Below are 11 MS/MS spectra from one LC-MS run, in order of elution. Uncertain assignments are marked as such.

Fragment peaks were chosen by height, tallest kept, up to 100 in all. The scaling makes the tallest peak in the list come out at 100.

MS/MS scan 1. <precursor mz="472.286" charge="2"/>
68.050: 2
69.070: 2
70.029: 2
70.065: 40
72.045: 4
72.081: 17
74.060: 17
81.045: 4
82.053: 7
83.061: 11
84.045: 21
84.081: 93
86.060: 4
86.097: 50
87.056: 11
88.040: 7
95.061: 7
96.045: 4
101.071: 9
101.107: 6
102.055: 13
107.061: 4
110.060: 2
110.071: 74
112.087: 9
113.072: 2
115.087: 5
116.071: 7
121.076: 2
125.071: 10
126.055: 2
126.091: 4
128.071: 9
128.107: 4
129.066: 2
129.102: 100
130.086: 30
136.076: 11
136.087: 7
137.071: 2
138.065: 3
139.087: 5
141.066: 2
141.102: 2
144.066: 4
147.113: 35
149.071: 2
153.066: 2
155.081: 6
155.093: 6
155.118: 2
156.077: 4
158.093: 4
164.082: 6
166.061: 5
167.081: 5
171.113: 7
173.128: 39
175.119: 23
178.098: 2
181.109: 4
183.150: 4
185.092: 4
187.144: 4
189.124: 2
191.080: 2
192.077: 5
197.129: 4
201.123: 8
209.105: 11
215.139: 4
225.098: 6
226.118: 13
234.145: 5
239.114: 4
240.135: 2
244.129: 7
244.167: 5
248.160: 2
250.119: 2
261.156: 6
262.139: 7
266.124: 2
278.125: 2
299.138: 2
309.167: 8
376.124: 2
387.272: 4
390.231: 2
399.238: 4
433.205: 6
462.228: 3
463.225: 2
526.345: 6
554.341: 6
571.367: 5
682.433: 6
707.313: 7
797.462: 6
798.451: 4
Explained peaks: -
ID: not identified

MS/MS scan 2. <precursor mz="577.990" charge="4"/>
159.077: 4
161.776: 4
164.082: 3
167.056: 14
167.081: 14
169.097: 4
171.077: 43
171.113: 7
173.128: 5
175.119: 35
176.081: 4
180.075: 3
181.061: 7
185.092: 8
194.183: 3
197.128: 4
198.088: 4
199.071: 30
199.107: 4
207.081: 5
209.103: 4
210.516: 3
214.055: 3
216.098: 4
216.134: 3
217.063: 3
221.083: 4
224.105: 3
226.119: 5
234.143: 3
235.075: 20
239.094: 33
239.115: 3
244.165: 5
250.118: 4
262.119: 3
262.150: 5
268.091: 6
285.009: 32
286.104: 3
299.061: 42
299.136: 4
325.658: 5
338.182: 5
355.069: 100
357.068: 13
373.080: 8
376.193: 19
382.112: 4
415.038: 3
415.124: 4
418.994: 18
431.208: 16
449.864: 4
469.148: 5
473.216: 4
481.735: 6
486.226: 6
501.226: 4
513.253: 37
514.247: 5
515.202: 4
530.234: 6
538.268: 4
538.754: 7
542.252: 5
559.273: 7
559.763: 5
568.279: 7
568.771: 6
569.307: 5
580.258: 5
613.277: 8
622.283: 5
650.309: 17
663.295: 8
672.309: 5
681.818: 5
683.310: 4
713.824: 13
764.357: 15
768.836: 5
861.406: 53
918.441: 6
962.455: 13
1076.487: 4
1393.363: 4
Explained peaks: -
ID: not identified

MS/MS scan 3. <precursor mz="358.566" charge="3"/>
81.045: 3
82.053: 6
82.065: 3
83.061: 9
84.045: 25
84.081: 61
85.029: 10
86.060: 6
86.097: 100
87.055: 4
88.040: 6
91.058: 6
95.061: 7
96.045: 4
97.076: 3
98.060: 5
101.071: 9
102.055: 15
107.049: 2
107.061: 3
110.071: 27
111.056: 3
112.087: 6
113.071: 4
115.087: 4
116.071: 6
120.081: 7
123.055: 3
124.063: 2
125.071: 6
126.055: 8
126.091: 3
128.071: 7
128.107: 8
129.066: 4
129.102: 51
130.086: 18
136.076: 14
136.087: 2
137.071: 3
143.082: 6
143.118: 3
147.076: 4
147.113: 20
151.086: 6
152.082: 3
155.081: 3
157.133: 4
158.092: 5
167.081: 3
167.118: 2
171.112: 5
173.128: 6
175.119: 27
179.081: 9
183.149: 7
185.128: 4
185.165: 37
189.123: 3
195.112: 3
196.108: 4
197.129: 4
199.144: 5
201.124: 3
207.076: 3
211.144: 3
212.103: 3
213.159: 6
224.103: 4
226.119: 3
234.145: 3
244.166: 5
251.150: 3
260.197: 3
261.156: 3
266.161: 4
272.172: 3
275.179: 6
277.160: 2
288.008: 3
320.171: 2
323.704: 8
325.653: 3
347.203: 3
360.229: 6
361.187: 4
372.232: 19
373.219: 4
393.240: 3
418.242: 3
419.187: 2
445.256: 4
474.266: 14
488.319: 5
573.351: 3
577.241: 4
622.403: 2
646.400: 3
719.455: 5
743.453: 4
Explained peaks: -
ID: none found

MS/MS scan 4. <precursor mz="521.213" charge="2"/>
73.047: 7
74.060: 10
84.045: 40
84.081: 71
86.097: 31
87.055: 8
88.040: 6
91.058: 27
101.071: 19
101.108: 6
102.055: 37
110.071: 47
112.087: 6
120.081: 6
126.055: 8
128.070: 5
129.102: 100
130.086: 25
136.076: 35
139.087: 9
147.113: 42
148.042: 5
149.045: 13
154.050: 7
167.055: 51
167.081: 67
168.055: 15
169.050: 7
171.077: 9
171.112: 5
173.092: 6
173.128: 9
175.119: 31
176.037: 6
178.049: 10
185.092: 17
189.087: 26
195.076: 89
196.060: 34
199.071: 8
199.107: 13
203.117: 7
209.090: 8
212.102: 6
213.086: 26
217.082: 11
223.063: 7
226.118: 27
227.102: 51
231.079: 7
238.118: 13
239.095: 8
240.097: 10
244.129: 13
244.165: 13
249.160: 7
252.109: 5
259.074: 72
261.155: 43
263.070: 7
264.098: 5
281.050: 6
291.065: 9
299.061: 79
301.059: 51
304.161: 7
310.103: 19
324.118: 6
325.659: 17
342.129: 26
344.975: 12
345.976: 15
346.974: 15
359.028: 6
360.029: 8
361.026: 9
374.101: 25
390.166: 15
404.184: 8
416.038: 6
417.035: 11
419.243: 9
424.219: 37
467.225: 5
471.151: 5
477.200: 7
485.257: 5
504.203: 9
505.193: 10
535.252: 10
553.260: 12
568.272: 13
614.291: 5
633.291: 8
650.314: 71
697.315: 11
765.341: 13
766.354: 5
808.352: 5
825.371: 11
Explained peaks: 147.11 y1+, 261.16 y2+, 424.22 y3+, 553.26 y4+, 650.31 y5+, 325.66 y5++, 765.34 y6+, 129.10 y1-H2O+, 130.09 y1-NH3+, 244.13 y2-NH3+, 535.25 y4-H2O+, 633.29 y5-NH3+, 213.09 b2-CH4SO+, 259.07 b2-H2O+, 374.10 b3-H2O+, 471.15 b4-H2O+, 102.06 a1+, 324.12 internal DPE-H2O, 342.13 internal DPE, 390.17 internal PEY, 505.19 internal DPEY, 84.05 immonium E-H2O, 84.08 immonium K-NH3, 87.06 immonium N, 88.04 immonium D, 101.11 immonium K, 136.08 immonium Y
ID: EM(+15.99)DPEYNK [0.98]

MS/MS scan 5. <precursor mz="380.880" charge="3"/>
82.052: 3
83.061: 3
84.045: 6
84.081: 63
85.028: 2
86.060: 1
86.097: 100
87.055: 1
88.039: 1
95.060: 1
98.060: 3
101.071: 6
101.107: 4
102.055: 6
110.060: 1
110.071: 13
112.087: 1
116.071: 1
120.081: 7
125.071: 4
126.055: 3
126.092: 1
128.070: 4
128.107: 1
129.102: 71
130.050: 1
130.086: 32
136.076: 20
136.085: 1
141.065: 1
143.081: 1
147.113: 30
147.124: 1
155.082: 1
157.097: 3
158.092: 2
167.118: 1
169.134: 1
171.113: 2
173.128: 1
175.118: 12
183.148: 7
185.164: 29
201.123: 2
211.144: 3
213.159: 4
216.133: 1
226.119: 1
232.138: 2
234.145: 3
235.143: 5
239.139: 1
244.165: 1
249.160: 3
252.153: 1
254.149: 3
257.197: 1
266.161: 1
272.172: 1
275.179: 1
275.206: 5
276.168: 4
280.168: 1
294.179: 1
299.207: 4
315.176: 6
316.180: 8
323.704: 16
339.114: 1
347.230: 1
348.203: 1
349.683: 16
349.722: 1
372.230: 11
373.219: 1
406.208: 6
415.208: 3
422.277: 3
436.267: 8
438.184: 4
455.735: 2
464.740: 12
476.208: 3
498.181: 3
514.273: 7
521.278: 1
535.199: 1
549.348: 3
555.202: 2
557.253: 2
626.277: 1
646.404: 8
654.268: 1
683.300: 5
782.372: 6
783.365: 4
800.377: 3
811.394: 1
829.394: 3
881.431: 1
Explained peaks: -
ID: unassigned

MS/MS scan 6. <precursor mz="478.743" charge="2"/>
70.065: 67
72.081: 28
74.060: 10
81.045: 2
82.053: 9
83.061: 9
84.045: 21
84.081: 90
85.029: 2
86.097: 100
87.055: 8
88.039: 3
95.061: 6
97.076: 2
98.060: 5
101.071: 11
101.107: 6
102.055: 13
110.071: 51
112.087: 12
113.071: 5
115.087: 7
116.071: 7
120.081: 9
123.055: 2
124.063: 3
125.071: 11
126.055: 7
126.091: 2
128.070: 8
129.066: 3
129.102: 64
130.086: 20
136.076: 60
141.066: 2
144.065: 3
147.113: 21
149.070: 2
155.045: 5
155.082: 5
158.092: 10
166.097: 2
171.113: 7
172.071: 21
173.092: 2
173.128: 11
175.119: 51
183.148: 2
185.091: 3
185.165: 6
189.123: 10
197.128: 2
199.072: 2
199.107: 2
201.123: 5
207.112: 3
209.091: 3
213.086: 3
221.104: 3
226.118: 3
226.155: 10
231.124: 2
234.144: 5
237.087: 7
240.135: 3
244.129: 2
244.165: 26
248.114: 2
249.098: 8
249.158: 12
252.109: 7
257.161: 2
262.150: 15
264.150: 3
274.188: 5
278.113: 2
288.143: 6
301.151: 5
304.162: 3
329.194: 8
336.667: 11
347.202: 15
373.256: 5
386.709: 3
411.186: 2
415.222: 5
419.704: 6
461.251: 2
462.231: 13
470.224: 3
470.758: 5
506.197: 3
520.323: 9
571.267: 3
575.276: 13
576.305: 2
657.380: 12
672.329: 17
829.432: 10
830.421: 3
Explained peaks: 175.12 y1+, 262.15 y2+, 575.28 y5+, 288.14 y5++, 672.33 y6+, 336.67 y6++, 172.07 b2+, 158.09 y1-NH3+, 155.05 b2-NH3+, 461.25 b5-H2O+, 462.23 b5-NH3+, 257.16 a3+, 470.22 precursor-NH3++, 411.19 internal PPTD, 70.07 immonium P, 74.06 immonium T, 86.10 immonium L/I, 87.06 immonium N, 88.04 immonium D, 112.09 immonium R-NH3
ID: GNLPPTDSR [0.50]

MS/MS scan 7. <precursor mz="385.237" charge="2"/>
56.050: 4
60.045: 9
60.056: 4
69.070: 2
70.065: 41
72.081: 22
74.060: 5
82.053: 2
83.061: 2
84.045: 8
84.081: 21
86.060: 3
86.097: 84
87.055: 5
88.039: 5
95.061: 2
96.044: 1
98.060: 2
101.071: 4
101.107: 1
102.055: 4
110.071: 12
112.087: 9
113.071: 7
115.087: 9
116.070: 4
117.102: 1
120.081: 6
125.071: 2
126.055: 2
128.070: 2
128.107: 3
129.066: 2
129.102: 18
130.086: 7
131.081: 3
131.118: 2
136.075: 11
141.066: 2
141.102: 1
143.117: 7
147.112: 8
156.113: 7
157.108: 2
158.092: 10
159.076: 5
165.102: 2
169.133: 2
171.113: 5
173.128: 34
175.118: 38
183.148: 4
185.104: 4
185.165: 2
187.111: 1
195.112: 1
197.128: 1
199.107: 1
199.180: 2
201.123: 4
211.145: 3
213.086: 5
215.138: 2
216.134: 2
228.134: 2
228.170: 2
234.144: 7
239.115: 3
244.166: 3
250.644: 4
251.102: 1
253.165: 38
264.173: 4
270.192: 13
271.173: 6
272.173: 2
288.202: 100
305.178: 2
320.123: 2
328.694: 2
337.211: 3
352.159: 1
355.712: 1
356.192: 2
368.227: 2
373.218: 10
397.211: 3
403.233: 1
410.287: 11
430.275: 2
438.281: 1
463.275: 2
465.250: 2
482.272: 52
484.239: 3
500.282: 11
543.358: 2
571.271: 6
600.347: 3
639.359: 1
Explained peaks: -
ID: unknown

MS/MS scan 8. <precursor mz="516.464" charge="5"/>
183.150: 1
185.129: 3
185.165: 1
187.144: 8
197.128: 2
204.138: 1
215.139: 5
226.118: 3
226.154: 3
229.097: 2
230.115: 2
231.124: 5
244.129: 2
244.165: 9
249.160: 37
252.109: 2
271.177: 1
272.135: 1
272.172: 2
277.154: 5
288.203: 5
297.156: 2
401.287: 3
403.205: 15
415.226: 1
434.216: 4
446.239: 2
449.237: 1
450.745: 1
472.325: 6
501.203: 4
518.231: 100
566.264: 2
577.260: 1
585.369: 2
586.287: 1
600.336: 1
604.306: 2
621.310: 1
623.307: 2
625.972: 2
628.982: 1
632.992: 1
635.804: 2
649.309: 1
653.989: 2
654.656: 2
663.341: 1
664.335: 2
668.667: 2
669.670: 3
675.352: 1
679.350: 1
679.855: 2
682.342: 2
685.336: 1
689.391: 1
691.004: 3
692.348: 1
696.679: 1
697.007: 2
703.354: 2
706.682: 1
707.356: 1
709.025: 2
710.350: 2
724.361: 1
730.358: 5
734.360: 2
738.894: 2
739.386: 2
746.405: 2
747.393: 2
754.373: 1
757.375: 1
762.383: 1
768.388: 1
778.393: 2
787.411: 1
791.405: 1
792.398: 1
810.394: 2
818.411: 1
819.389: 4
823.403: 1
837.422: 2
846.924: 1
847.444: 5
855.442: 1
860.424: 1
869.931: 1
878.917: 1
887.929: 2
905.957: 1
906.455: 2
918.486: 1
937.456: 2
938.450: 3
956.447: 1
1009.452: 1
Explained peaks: -
ID: not identified

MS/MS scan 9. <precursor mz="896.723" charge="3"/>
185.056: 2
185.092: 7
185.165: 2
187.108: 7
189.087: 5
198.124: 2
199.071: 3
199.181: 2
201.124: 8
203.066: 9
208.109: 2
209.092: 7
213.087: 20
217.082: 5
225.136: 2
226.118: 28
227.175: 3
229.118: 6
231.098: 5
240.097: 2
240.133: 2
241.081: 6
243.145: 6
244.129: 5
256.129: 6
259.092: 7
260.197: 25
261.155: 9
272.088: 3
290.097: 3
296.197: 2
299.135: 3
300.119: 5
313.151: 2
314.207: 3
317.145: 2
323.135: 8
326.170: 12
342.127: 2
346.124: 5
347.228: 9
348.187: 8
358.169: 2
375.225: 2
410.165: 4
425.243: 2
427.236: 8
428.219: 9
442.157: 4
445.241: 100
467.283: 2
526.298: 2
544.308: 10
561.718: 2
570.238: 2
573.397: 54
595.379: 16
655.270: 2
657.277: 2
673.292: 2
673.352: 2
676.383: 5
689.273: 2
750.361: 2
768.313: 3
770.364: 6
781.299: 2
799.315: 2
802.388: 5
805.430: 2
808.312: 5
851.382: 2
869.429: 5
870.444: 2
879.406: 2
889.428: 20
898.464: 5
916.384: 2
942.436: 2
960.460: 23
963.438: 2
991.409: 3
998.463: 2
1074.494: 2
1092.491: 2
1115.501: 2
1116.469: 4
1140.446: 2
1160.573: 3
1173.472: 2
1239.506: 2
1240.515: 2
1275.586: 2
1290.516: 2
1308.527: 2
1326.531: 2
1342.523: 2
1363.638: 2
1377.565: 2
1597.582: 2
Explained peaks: -
ID: unidentified

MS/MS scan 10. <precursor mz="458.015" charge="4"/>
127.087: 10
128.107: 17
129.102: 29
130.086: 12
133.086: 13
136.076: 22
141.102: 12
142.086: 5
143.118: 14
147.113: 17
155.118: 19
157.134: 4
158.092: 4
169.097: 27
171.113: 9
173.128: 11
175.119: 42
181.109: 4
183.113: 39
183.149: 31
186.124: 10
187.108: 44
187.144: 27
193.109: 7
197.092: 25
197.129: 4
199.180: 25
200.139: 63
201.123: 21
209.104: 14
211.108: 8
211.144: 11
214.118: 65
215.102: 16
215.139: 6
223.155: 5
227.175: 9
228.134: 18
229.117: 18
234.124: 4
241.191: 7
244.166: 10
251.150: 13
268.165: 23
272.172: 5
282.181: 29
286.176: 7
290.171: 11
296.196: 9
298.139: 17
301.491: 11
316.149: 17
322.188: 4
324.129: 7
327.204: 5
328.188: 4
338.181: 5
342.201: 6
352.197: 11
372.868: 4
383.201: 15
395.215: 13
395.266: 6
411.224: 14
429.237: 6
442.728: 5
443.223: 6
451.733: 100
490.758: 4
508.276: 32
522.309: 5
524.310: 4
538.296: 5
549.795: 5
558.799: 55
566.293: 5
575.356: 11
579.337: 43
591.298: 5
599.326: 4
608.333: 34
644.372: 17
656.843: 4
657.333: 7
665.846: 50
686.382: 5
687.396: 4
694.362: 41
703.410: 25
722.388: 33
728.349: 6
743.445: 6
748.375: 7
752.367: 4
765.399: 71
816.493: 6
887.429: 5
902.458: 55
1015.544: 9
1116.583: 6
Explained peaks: -
ID: unidentified

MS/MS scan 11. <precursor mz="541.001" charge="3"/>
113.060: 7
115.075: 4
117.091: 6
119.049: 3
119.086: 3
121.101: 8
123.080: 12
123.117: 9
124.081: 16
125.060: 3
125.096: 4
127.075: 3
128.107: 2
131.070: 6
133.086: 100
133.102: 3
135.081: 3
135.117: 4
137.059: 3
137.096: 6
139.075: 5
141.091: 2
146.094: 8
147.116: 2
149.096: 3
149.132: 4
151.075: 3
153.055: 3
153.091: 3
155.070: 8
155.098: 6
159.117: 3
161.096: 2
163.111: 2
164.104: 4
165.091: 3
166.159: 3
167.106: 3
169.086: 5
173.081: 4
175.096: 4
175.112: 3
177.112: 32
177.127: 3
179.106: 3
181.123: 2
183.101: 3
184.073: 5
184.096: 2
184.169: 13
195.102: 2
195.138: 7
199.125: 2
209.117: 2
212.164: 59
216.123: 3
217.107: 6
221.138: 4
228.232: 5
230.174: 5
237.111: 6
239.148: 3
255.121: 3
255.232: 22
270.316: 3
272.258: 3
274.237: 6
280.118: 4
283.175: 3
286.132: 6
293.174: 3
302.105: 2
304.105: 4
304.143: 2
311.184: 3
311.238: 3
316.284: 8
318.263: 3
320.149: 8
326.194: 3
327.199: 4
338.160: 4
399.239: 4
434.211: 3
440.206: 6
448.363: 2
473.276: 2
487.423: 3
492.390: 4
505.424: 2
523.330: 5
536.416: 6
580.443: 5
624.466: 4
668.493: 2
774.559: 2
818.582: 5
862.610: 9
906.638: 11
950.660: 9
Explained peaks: -
ID: unassigned

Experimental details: Sample species: Saccharomyces cerevisiae. Cleavage enzyme: trypsin. The instrument was Q Exactive HF.